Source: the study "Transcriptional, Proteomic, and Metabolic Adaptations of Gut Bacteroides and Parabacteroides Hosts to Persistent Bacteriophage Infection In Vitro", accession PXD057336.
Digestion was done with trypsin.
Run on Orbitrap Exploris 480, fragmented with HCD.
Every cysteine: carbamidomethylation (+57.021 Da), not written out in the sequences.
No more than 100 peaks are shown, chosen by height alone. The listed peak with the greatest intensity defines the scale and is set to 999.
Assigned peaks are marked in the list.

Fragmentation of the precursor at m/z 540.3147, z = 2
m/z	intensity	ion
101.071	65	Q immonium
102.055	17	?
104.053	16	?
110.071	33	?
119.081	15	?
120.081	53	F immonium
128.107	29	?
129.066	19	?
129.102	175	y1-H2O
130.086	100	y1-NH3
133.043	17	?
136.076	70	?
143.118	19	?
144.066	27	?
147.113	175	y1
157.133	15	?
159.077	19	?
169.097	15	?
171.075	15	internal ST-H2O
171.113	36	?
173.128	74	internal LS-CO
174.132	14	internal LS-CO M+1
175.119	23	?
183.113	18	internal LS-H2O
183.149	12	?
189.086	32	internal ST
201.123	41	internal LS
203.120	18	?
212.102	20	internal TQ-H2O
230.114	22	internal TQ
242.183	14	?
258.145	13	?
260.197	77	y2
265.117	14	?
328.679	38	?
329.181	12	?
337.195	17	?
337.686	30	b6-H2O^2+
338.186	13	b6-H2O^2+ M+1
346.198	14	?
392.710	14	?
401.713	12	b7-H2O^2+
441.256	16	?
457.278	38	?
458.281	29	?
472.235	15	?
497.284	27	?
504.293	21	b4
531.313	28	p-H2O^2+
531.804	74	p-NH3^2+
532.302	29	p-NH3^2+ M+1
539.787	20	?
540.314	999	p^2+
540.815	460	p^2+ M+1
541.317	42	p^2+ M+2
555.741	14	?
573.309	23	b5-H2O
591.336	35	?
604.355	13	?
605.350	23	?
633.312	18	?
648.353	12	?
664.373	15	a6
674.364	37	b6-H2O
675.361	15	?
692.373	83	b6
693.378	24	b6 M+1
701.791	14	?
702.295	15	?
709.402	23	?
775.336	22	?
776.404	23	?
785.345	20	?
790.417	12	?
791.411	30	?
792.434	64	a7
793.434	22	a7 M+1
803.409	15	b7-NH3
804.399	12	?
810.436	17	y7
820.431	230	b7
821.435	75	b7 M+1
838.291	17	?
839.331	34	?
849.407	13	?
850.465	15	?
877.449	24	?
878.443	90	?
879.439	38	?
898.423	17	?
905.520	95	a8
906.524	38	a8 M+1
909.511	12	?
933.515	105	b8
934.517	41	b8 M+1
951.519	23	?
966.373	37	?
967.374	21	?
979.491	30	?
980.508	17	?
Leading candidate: RLSFSTQLK
Confidence: 99%
Alternative assignments: none found
Mods: none | Chemical formula: C48H82N14O14 | Calculated monoisotopic mass: 1078.6135 Da | Backbone bonds with an ion: 5 of 8